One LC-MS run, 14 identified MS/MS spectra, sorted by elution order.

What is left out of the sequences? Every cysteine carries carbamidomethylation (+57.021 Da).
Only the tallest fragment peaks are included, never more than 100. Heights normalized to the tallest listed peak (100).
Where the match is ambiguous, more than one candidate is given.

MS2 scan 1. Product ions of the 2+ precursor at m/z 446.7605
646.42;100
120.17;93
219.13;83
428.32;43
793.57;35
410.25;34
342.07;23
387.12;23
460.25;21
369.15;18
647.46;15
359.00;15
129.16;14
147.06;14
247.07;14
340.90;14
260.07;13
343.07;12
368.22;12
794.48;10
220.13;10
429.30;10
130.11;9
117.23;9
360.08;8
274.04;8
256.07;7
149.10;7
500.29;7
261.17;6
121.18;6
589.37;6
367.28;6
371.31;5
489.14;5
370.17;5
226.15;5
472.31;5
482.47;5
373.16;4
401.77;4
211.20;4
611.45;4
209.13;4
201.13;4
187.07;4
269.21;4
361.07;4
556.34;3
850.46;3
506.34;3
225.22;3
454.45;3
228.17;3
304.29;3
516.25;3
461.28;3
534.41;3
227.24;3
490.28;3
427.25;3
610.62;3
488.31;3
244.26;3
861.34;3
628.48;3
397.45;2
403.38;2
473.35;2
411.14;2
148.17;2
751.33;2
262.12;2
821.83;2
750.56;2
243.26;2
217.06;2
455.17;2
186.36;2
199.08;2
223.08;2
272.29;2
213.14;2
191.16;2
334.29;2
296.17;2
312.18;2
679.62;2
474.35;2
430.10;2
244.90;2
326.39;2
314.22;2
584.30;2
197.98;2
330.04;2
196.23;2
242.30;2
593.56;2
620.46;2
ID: VFGESLIK (secure, 99%)
PTMs: none
Mass error: -0.1 ppm
Intensity explained: 48%
Protein: 1-deoxy-D-xylulose-5-phosphate synthase (dxs, A0A2N9ATQ0)
Protein positions: 339-346
Order taken from the database: none
Matched peaks: 147.06 (y1 +K) | 260.07 (y2 +I) | 373.16 (y3 +L) | 460.25 (y4 +S) | 589.37 (y5 +E) | 646.42 (y6 +G) | 793.57 (y7 +F) | 247.07 (b2 +VF) | 129.16 (y1-H2O) | 219.13 (a2) | 120.17 (F immonium) | 461.28 (y4 isotope) | 647.46 (y6 isotope) | 794.48 (y7 isotope)

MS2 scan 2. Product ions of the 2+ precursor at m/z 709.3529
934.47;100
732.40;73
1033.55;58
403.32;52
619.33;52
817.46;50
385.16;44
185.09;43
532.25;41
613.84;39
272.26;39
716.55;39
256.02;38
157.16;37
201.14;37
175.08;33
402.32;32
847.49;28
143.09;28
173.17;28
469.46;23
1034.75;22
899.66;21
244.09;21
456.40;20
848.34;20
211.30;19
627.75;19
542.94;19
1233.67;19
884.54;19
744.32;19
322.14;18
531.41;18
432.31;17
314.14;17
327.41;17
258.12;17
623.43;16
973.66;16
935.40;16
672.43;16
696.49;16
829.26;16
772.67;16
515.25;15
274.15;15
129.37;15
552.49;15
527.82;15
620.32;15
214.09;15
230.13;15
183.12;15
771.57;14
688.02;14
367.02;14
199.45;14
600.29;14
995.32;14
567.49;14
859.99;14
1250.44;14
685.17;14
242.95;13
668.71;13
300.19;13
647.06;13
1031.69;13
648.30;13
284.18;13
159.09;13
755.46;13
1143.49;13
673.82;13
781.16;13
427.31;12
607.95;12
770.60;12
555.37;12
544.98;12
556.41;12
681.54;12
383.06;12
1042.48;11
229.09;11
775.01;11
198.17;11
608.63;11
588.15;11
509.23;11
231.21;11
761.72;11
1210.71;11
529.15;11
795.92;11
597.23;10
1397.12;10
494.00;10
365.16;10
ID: LAAEVSDLSEPMR (secure, 99%)
PTMs: none
Mass error: -0.4 ppm
Intensity explained: 34%
Order taken from the database: L1-A2, P11-M12
Matched peaks: 175.08 (y1 +R) | 403.32 (y3 +PM) | 532.25 (y4 +E) | 619.33 (y5 +S) | 732.40 (y6 +L) | 847.49 (y7 +D) | 934.47 (y8 +S) | 1033.55 (y9 +V) | 1233.67 (y11 +AE) | 185.09 (b2 +LA) | 256.02 (b3 +A) | 385.16 (b4 +E) | 515.25 (y4-NH3) | 157.16 (a2) | 456.40 (a5) | 620.32 (y5 isotope) | 848.34 (y7 isotope) | 935.40 (y8 isotope)

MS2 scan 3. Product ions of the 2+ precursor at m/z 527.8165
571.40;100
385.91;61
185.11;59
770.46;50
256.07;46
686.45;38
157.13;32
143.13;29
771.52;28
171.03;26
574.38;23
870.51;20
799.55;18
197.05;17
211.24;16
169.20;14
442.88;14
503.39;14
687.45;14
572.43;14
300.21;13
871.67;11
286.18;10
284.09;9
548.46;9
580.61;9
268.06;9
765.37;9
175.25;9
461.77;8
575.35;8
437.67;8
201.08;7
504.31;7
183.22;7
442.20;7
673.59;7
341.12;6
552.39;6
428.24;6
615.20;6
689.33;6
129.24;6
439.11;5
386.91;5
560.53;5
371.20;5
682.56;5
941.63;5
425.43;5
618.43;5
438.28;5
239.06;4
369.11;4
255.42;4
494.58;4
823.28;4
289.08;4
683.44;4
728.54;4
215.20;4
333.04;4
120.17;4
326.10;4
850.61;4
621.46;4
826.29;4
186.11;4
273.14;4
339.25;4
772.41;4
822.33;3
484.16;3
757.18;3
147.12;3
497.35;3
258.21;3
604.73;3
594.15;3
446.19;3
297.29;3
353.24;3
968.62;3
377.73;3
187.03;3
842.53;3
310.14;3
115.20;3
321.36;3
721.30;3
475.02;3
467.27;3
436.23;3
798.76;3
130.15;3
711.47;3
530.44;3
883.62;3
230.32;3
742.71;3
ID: LAALDPIVSR (secure, 99%)
PTMs: none
Mass error: +0.2 ppm
Intensity explained: 37%
Order taken from the database: P6-S9
Matched peaks: 175.25 (y1 +R) | 571.40 (y5) | 286.18 (y5^2+) | 686.45 (y6 +D) | 799.55 (y7 +L) | 870.51 (y8 +A) | 941.63 (y9 +A) | 185.11 (b2 +LA) | 256.07 (b3 +A) | 157.13 (a2) | 572.43 (y5 isotope) | 687.45 (y6 isotope) | 871.67 (y8 isotope)

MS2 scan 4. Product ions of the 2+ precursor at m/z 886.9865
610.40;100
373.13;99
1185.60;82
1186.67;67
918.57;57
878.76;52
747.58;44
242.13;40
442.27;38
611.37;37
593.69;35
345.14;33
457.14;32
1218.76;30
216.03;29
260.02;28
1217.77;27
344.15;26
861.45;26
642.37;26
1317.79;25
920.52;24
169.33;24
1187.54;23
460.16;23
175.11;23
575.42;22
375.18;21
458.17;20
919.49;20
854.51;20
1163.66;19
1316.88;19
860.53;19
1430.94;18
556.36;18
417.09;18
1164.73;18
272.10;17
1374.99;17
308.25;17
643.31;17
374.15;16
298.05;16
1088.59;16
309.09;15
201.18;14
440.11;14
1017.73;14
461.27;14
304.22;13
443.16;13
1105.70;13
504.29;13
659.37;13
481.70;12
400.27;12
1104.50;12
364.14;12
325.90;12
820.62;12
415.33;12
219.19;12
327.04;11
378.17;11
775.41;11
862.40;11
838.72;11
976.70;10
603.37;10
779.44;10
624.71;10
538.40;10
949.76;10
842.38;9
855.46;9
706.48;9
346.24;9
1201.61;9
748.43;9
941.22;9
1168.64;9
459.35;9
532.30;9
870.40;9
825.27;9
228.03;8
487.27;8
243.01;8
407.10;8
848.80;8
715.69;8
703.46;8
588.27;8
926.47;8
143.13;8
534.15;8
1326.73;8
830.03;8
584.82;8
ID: NTQIVLEDLHPIQPR (secure, 99%)
PTMs: none
Mass error: +0.2 ppm
Intensity explained: 26%
Order taken from the database: E7-D8, P11-I12
Matched peaks: 175.11 (y1 +R) | 272.10 (y2 +P) | 400.27 (y3 +Q) | 610.40 (y5 +PI) | 747.58 (y6 +H) | 860.53 (y7 +L) | 1104.50 (y9 +ED) | 1217.77 (y10 +L) | 1316.88 (y11 +V) | 715.69 (y12^2+ +I) | 779.44 (y13^2+ +Q) | 830.03 (y14^2+ +T) | 216.03 (b2 +NT) | 344.15 (b3 +Q) | 457.14 (b4 +I) | 556.36 (b5 +V) | 1163.66 (b10) | 440.11 (b4-NH3) | 538.40 (b5-H2O) | 611.37 (y5 isotope) | 748.43 (y6 isotope) | 1164.73 (b10 isotope)

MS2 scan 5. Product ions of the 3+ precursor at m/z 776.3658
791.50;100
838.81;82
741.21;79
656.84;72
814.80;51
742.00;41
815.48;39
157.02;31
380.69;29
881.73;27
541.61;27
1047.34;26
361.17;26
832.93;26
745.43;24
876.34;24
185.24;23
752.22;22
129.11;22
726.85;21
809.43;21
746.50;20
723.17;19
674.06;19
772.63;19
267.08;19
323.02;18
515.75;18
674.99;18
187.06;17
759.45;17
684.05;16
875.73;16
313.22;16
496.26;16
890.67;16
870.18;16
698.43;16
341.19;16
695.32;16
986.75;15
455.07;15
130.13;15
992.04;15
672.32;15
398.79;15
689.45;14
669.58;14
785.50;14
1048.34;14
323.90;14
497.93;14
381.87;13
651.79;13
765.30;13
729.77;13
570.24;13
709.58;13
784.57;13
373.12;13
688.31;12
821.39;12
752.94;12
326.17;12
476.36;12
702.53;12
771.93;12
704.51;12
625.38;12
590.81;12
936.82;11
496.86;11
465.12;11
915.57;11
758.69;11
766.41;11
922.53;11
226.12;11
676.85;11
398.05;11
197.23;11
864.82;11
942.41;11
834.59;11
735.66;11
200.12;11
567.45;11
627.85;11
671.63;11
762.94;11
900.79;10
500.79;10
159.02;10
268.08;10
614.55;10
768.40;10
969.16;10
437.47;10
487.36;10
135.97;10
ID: SHTVAAQGGISASLGNMGPDDWR (secure, 99%)
PTMs: none
Mass error: -0.2 ppm
Intensity explained: 21%
Order taken from the database: S1-T3, V4-A5, A6-Q7, S11-L14, P19-D20, W22-R23
Matched peaks: 361.17 (y2 +WR) | 476.36 (y3 +D) | 688.31 (y5 +PD) | 745.43 (y6 +G) | 876.34 (y7 +M) | 1047.34 (y9 +GN) | 326.17 (b3 +SHT) | 496.26 (b5 +VA) | 695.32 (b7 +AQ) | 752.22 (b8 +G) | 809.43 (b9 +G) | 922.53 (b10 +I) | 669.58 (b15^2+) | 157.02 (y1-H2O) | 791.50 (b9-H2O or b17^2+) | 159.02 (W immonium) | 1048.34 (y9 isotope)

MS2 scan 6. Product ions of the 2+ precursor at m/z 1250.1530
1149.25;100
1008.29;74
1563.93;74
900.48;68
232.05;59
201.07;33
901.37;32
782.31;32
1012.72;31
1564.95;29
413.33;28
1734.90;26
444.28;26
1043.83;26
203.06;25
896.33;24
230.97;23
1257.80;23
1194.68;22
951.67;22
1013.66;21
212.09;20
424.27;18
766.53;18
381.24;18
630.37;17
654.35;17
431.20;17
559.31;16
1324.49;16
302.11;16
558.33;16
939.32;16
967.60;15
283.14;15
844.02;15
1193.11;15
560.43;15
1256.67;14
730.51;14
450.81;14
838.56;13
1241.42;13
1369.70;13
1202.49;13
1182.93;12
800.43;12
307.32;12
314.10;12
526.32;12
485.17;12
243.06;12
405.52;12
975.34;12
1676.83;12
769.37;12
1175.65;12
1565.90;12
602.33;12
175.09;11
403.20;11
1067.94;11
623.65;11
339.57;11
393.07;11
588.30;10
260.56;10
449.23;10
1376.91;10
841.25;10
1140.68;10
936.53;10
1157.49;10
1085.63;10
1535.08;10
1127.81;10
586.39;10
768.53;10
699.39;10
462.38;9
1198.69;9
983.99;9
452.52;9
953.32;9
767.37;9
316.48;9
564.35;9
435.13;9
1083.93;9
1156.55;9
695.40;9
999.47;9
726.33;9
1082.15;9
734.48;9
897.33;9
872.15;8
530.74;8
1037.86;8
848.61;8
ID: TTPNAPALGLPTGNAGDLAHADLVGR (secure, 99%)
PTMs: none
Mass error: +1.5 ppm
Intensity explained: 36%
Protein: cysteine desulfurase (KEC54_06695, A0AAX3WM19)
Protein positions: 2-27
Order taken from the database: P3-N4, P6-L8, P11-N14, G16-D17, A19-H20, L23-V24, G25-R26
Matched peaks: 232.05 (y2 +GR) | 444.28 (y4 +LV) | 559.31 (y5 +D) | 630.37 (y6 +A) | 838.56 (y8 +AH) | 951.67 (y9 +L) | 1194.68 (y12 +AGD) | 1563.93 (y16) | 782.31 (y16^2+) | 1676.83 (y17 +L) | 1008.29 (y21^2+) | 1043.83 (y22^2+ +A) | 1149.25 (y24^2+ +PN) | 203.06 (b2 +TT) | 485.17 (b5 +PNA) | 766.53 (b8 +PAL) | 936.53 (b10 +GL) | 1376.91 (b15) | 564.35 (b6-H2O) | 175.09 (y1 or a2) | 1241.42 (precursor-H2O^2+) | 1564.95 (y16 isotope)

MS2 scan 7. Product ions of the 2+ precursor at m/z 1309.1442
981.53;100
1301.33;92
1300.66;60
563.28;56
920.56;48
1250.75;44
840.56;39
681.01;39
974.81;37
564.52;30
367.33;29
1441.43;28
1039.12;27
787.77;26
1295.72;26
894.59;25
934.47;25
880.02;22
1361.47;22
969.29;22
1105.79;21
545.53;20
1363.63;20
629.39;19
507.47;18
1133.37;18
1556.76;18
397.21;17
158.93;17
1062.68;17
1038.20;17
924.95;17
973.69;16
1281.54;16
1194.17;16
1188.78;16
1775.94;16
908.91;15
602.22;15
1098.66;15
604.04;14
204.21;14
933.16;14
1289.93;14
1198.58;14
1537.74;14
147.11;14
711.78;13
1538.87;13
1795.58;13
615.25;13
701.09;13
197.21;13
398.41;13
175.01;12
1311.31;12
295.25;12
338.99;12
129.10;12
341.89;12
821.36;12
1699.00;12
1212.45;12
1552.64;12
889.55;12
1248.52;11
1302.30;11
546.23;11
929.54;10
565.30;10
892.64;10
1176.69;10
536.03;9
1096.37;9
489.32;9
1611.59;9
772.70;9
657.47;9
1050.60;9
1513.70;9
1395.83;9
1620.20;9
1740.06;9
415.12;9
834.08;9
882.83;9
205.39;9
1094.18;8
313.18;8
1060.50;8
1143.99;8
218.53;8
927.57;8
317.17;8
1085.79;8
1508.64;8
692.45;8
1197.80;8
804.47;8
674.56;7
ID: EIWLDGERVVGGEDAAEVEPVYGK (secure, 98%)
PTMs: none
Mass error: +1.2 ppm
Intensity explained: 21%
Protein: Sulfite reductase [NADPH] hemoprotein beta-component (cysI, A9W4X6)
Protein positions: 219-242
Order taken from the database: E1-D5, G6-V9, G12-D14, E17-V18, P20-V21
Matched peaks: 147.11 (y1 +K) | 204.21 (y2 +G) | 367.33 (y3 +Y) | 563.28 (y5 +PV) | 692.45 (y6 +E) | 920.56 (y8 +EV) | 1062.68 (y10 +AA) | 1363.63 (y13 +GED) | 657.47 (b5) | 1098.66 (b9) | 1197.80 (b10 +V) | 129.10 (y1-H2O) | 546.23 (y5-NH3) | 674.56 (y6-H2O) | 1537.74 (b14-H2O) | 840.56 (b16-H2O^2+) | 629.39 (a5) | 158.93 (W immonium) | 1538.87 (b14-H2O isotope)

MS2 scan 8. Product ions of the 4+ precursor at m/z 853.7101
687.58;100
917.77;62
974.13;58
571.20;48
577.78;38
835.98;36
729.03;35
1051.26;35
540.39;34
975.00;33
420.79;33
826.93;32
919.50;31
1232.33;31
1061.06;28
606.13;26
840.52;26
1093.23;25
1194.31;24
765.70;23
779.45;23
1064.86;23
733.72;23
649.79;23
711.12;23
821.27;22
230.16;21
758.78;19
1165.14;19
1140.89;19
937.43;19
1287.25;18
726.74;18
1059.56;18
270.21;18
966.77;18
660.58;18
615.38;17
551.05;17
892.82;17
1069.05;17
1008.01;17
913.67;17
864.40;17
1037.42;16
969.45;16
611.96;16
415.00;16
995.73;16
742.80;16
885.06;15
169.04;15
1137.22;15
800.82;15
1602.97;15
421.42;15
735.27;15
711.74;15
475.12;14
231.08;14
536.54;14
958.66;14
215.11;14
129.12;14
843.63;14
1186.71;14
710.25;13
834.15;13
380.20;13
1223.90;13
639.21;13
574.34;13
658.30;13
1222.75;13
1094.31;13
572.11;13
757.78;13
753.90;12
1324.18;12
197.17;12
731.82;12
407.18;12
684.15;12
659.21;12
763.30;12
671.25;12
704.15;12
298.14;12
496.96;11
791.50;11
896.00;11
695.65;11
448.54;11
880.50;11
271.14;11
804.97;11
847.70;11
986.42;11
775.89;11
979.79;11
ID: DTPARPPEPPKPAPVPDALLAAAVAEPATPPETK (secure, 99%)
PTMs: none
Mass error: +0.8 ppm
Intensity explained: 24%
Protein: CYTH domain-containing protein (Mchl_0832, B7L0M7)
Protein positions: 193-226
Order taken from the database: D1-P7, P9-V15, P16-A18, V24-A25, P27-T29, P30-K34
Matched peaks: 571.20 (y5) | 840.52 (y8 +PAT) | 420.79 (y8^2+) | 969.45 (y9 +E) | 735.27 (b7) | 864.40 (b8 +E) | 775.89 (b15^2+) | 917.77 (b18^2+ +PDA) | 974.13 (b19^2+ +L) | 687.58 (b20^3+ +L) | 1137.22 (b23^2+ +AAA) | 129.12 (y1-H2O) | 230.16 (y2-H2O) | 1186.71 (b11 or b24^2+) | 572.11 (y5 isotope)

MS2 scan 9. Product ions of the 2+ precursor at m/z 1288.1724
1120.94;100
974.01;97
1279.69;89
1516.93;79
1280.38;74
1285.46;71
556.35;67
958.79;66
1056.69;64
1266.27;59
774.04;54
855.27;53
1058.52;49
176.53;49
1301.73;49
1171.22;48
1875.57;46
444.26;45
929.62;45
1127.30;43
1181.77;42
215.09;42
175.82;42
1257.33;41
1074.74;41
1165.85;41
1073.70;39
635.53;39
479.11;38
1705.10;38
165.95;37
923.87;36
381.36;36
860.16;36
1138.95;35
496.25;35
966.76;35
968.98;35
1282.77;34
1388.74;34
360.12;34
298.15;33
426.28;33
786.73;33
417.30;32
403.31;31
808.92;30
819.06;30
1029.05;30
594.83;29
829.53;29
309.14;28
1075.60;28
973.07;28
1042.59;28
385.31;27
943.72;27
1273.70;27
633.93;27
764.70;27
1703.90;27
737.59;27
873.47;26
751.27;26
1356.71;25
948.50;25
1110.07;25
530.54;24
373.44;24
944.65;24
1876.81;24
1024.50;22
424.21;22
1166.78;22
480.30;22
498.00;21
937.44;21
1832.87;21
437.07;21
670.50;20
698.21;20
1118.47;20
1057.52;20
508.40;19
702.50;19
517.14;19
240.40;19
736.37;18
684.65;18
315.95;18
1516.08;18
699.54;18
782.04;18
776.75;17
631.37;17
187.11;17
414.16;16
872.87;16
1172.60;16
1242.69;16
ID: TLTISDAGIGMSKEDLAQNLGTIAR (secure, 99%)
PTMs: none
Mass error: -0.8 ppm
Intensity explained: 14%
Protein: Chaperone protein HtpG (htpG, A9W1H7)
Protein positions: 75-99
Order taken from the database: T1-L2, I4-D6, G8-G10, M11-D15, A17-L20, G21-I23, A24-R25
Matched peaks: 517.14 (y5) | 943.72 (y9) | 1056.69 (y10 +L) | 937.44 (y18^2+) | 973.07 (y19^2+ +A) | 215.09 (b2 +TL) | 315.95 (b3 +T) | 631.37 (b6 +ISD) | 702.50 (b7 +A) | 929.62 (b10 +GIG) | 1165.85 (b23^2+) | 298.15 (b3-H2O) | 1042.59 (b11-H2O) | 187.11 (a2) | 1703.90 (y16 or b17) | 1057.52 (y10 isotope)

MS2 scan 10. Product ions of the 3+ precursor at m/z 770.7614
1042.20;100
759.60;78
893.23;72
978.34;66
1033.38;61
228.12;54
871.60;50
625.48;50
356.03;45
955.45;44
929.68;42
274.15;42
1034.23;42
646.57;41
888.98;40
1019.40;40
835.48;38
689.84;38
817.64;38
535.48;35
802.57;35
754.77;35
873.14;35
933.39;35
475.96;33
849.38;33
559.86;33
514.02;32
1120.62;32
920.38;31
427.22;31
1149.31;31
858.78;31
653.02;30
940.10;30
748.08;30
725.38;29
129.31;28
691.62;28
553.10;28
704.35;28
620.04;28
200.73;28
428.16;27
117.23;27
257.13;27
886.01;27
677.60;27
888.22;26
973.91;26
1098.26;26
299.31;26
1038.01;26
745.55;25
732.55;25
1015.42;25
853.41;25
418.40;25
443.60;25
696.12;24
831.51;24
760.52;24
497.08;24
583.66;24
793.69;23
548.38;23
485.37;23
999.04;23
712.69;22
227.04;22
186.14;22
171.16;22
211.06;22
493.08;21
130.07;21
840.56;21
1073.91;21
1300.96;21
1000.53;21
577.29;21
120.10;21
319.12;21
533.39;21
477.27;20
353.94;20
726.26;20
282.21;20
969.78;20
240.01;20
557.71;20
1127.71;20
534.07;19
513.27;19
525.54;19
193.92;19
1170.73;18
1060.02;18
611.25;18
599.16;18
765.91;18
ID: VQQAVDAGKLDANAAVTVEALVK (secure, 99%)
PTMs: none
Mass error: +1.4 ppm
Intensity explained: 24%
Protein: Large ribosomal subunit protein uL15 (rplO, A9W4S1)
Protein positions: 81-103
Order taken from the database: V1-Q2, A7-A12, T17-L21, V22-K23
Matched peaks: 759.60 (y7) | 858.78 (y8 +V) | 929.68 (y9 +A) | 1000.53 (y10 +A) | 835.48 (y17^2+) | 893.23 (y18^2+ +D) | 978.34 (y20^2+ +AV) | 1042.20 (y21^2+ +Q) | 228.12 (b2 +VQ) | 427.22 (b4 +QA) | 599.16 (b12^2+) | 691.62 (b14^2+ +NA) | 1033.38 (b21^2+) | 840.56 (y8-H2O) | 211.06 (b2-NH3) | 557.71 (y17^3+ or y11^2+) | 760.52 (y7 isotope)

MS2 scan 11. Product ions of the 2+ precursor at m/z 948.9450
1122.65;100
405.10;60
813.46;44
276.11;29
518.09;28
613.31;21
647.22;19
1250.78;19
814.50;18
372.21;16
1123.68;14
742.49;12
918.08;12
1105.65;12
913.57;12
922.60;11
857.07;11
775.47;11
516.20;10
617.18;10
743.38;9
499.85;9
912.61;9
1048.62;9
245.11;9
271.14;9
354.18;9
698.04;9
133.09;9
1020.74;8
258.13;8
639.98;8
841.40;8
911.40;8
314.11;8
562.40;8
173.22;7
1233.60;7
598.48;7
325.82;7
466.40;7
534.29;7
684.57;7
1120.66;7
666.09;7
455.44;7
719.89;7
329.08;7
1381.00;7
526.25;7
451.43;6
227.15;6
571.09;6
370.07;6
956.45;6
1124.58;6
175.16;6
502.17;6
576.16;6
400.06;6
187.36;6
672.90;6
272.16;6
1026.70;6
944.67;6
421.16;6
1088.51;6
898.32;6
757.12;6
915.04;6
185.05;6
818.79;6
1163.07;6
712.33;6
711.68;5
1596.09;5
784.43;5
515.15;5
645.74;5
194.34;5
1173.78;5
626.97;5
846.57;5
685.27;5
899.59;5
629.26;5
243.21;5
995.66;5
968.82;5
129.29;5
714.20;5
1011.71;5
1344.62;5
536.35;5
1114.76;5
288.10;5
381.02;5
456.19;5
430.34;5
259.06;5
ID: SVEAEMQAEM(ox)PTAFIAR (secure, 98%)
PTMs: oxidation on M10
Mass error: -0.2 ppm
Intensity explained: 25%
Order taken from the database: S1-V2, E3-E5, M10-A16
Matched peaks: 175.16 (y1 +R) | 922.60 (y8) | 1122.65 (y10 +AE) | 1250.78 (y11 +Q) | 187.36 (b2 +SV) | 516.20 (b5 +EAE) | 647.22 (b6 +M) | 846.57 (b8 +QA) | 1233.60 (y11-NH3) | 617.18 (y11-H2O^2+) | 629.26 (b6-H2O) | 288.10 (a3) | 775.47 (y7 or b7) | 1105.65 (y10-NH3 or b10-NH3) | 1123.68 (y10 isotope)

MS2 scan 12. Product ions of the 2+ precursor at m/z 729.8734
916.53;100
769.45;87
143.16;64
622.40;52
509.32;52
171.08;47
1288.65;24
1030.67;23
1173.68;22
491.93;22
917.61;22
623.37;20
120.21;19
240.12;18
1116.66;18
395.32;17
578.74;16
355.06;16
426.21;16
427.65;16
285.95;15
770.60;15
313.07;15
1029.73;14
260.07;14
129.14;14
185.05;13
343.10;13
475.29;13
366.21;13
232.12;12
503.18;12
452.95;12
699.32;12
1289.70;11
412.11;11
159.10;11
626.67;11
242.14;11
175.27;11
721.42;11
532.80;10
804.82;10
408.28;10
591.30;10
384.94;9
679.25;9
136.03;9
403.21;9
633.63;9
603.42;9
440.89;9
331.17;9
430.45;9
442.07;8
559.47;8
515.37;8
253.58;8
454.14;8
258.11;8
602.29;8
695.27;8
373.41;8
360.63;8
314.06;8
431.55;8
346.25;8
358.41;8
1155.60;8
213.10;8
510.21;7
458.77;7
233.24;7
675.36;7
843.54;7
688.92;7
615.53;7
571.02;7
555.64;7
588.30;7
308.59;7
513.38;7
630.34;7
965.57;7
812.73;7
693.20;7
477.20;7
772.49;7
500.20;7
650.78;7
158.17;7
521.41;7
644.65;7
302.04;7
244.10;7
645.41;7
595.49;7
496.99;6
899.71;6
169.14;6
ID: AVDGSLFFINYGR (secure, 99%)
PTMs: none
Mass error: +1.3 ppm
Intensity explained: 49%
Order taken from the database: A1-V2
Matched peaks: 175.27 (y1 +R) | 232.12 (y2 +G) | 395.32 (y3 +Y) | 509.32 (y4 +N) | 622.40 (y5 +I) | 769.45 (y6 +F) | 916.53 (y7 +F) | 458.77 (y7^2+) | 1029.73 (y8 +L) | 1116.66 (y9 +S) | 1173.68 (y10 +G) | 1288.65 (y11 +D) | 171.08 (b2 +AV) | 343.10 (b4 +DG) | 158.17 (y1-NH3) | 1155.60 (y10-H2O) | 143.16 (a2) | 258.11 (a3) | 515.37 (y8^2+ or a6) | 120.21 (F immonium) | 136.03 (Y immonium) | 510.21 (y4 isotope) | 623.37 (y5 isotope) | 770.60 (y6 isotope) | 917.61 (y7 isotope) | 1289.70 (y11 isotope)

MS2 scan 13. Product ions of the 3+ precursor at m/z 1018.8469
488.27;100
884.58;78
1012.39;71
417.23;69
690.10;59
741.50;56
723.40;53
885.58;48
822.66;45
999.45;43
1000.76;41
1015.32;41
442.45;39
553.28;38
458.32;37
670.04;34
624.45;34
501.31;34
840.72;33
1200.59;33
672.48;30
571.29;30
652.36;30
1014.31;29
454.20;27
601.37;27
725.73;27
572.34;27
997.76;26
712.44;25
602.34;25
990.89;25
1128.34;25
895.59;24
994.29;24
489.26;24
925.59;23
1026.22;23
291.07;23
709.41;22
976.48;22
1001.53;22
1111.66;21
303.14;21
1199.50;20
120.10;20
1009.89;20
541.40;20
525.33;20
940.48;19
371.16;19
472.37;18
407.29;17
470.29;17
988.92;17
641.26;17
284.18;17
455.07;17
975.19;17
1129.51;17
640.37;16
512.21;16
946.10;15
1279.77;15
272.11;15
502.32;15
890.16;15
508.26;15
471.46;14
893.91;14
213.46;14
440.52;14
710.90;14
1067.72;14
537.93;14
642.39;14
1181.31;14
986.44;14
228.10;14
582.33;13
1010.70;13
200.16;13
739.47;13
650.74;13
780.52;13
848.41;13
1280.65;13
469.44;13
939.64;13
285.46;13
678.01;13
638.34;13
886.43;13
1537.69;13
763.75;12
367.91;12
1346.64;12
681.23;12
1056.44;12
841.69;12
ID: VTVDGVVAVVDGPAVAAGMFAEDPDALANQR (secure, 99%)
PTMs: none
Mass error: +2.0 ppm
Intensity explained: 42%
Order taken from the database: V1-G5, V7-A8, P13-A14, A17-G18, A21-E22, P24-D25, Q30-R31
Matched peaks: 303.14 (y2 +QR) | 417.23 (y3 +N) | 488.27 (y4 +A) | 601.37 (y5 +L) | 672.48 (y6 +A) | 884.58 (y8 +PD) | 999.45 (y9 +D) | 1199.50 (y11 +AE) | 1346.64 (y12 +F) | 739.47 (y13^2+ +M) | 1000.76 (y20^2+) | 472.37 (b5) | 571.29 (b6 +V) | 741.50 (b8 +VA) | 840.72 (b9 +V) | 939.64 (b10 +V) | 1111.66 (b12 +DG) | 1279.77 (b14 +PA) | 690.10 (b15^2+ +V) | 725.73 (b16^2+ +A) | 454.20 (b5-H2O) | 553.28 (b6-H2O) | 652.36 (b7-H2O) | 723.40 (b8-H2O) | 470.29 (y4-H2O or b10^2+) | 120.10 (F immonium) | 489.26 (y4 isotope) | 841.69 (b9 isotope) | 885.58 (y8 isotope) | 1280.65 (b14 isotope)

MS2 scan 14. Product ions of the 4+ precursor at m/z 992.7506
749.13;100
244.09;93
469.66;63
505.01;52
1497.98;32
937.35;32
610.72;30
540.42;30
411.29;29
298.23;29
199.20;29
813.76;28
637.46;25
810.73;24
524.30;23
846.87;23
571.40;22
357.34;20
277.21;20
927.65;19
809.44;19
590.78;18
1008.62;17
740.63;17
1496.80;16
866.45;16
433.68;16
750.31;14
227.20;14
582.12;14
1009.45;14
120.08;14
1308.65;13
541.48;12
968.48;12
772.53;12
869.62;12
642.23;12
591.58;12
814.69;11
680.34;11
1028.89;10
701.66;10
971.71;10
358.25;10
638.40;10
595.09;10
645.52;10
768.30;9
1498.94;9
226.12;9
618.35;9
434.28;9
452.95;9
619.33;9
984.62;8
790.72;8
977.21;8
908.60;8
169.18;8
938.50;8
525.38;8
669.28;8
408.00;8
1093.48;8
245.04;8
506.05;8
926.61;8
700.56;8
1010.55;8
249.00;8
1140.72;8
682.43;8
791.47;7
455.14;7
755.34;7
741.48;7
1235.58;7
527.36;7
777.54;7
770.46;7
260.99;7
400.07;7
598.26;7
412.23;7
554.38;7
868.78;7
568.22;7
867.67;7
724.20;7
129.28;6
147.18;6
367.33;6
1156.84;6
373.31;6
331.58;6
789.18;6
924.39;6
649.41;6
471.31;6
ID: LIPAELPTAEGAAATGAGSDAAMEFEPNEETILETLLPK (probable, 90%)
PTMs: none
Mass error: +1.8 ppm
Intensity explained: 30%
Protein: ATP synthase gamma chain (atpG, A9W2R2)
Protein positions: 193-231
Order taken from the database: P3-E5, P7-A22, M23-E26, P27-E29, E30-T31, I32-E34, T35-L36
Matched peaks: 147.18 (y1 +K) | 244.09 (y2 +P) | 357.34 (y3 +L) | 571.40 (y5 +TL) | 926.61 (y8 +ILE) | 1156.84 (y10 +ET) | 1496.80 (y13 +PNE) | 749.13 (y13^2+) | 227.20 (b2 +LI) | 524.30 (b5 +PAE) | 637.46 (b6 +L) | 968.48 (b22^2+) | 226.12 (y2-H2O) | 554.38 (y5-NH3) | 682.43 (y6-H2O) | 908.60 (y8-H2O) | 199.20 (a2) | 367.33 (a4) | 120.08 (F immonium) | 525.38 (b5 isotope) | 638.40 (b6 isotope)

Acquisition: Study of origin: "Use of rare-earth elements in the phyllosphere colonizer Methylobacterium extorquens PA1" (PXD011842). Taxon: Methylorubrum extorquens PA1. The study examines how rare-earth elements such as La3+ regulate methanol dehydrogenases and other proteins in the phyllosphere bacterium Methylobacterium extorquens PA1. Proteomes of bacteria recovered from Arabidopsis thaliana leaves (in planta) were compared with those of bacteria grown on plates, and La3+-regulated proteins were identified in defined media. Sample conditions: strain: PA1; material: bacterial cells. Protease for the digest: trypsin. Mass spectrometer Orbitrap Fusion, fragmentation HCD. Low-resolution MS/MS; allow 0.5 m/z on fragment masses.